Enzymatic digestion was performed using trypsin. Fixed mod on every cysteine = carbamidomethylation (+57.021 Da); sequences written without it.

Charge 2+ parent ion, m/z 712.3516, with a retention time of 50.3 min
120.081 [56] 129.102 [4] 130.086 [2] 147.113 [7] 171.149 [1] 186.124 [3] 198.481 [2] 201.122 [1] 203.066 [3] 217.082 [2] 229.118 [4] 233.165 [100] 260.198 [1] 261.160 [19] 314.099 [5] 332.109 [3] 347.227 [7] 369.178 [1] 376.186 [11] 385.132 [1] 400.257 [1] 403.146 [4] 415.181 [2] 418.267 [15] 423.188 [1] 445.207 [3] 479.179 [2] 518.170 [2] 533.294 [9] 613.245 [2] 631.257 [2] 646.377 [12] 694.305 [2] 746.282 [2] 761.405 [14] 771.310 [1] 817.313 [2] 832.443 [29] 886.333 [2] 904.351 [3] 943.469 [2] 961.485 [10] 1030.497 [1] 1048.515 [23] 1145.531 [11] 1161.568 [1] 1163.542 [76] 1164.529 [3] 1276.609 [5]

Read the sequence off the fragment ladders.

The precursor sits at m/z 712.3516 with charge 2+, so the neutral mass is 1422.689 Da.

The y ions, taken from the C-terminus, build up from water plus a proton (19.018):
y1 147.113: +128.095 = K
y2 260.198: +113.085 = L/I
y3 347.227: +87.029 = S
y4 418.267: +71.040 = A
y5 533.294: +115.027 = D
y6 646.377: +113.083 = L/I
y7 761.405: +115.028 = D
y8 832.443: +71.038 = A
y9 961.485: +129.042 = E
y10 1048.515: +87.030 = S
y11 1163.542: +115.027 = D
Taking the last y ion from MH+ leaves 260.15 = a mass that would fit F + L/I

The b series is read from the N-terminus and starts from a proton (1.007):
b2 261.160: +260.153 = a mass that would fit F + L/I
b3 376.186: +115.026 = D

Partial sequence: [260.153 Da]DSEADLDASLK. L = Leu or Ile.

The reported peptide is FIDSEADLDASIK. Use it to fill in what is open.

260.153: FI, 260.152 by calculation
Calculated mass 1422.688 Da; observed 1422.689 Da.

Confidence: 99%
Matched peaks:
| m/z | ion |
|---|---|
| 120.081 | immonium F |
| 129.102 | y1-H2O |
| 130.086 | y1-NH3 |
| 147.113 | y1 |
| 201.122 | SI internal |
| 203.066 | DS internal |
| 217.082 | SE internal |
| 229.118 | ID internal |
| 233.165 | a2 |
| 260.198 | y2 |
| 261.160 | b2 |
| 314.099 | DSE-H2O internal |
| 332.109 | DSE internal |
| 347.227 | y3 |
| 376.186 | b3 |
| 400.257 | y4-H2O |
| 403.146 | DSEA internal |
| 415.181 | ADLD internal |
| 418.267 | y4 |
| 445.207 | b4-H2O |
| 533.294 | y5 |
| 646.377 | y6 |
| 761.405 | y7 |
| 832.443 | y8 |
| 943.469 | y9-H2O |
| 961.485 | y9 |
| 1030.497 | y10-H2O |
| 1048.515 | y10 |
| 1145.531 | y11-H2O |
| 1163.542 | y11 |